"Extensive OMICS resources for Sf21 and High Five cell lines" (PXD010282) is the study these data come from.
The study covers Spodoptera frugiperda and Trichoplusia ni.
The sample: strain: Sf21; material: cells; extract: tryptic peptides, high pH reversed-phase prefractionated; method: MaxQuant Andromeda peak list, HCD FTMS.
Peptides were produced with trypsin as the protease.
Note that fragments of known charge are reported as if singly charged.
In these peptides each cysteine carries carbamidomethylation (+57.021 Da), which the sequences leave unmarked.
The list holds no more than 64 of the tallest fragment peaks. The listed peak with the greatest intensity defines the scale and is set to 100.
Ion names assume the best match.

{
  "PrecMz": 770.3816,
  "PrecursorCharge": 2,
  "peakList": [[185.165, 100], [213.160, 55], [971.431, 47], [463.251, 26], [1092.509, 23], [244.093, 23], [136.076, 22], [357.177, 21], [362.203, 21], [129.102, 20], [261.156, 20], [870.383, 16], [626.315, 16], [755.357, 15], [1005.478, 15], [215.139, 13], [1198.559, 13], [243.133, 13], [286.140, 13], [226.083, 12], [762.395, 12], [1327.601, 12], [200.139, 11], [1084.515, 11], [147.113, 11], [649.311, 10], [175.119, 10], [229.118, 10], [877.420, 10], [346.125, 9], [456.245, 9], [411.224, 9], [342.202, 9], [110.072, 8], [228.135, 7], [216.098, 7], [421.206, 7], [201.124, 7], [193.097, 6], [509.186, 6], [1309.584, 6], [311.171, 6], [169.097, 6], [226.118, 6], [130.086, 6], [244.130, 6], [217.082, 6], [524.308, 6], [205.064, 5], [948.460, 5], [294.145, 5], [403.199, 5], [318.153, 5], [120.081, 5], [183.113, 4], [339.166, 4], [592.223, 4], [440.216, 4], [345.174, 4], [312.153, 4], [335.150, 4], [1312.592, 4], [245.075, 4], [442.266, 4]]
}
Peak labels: a2 = 185.165, b2 = 213.160, y8 = 971.431, y4 = 463.251, internal EN = 244.093, imm. Y = 136.076, internal LEN = 357.177, y3 = 362.203, y1-H2O = 129.102, y2 = 261.156, y7 = 870.383, y5 = 626.315, y6 = 755.357, internal IT = 215.139, y10 = 1198.559, internal LE = 243.133, internal EN-H2O = 226.083, y11 = 1327.601, internal NI-CO = 200.139, y9 = 1084.515, y1 = 147.113, internal TDE = 346.125, b4 = 456.245, b3 = 342.202, internal NI = 228.135, internal TN = 216.098, internal TDEY = 509.186, y11-H2O = 1309.584, y1-NH3 = 130.086, y2-NH3 = 244.130, internal TD = 217.082, internal LEN-H2O = 339.166, y3-NH3 = 345.174, internal DE = 245.075
Top candidate: VLENITDEYTTNK
Confidence in the match: 0.99
Molecular formula: C66H106N16O26 | Calculated mass: 1538.7464 Da | Error: +1.4 ppm | Bond coverage: 11 of 12 | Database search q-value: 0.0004 | Source protein: DNA mismatch repair protein Msh2 (LOC118281754, A0A9R0DK74) | Observed mass: 1538.749 Da | Order not shown by the fragments: V1-L2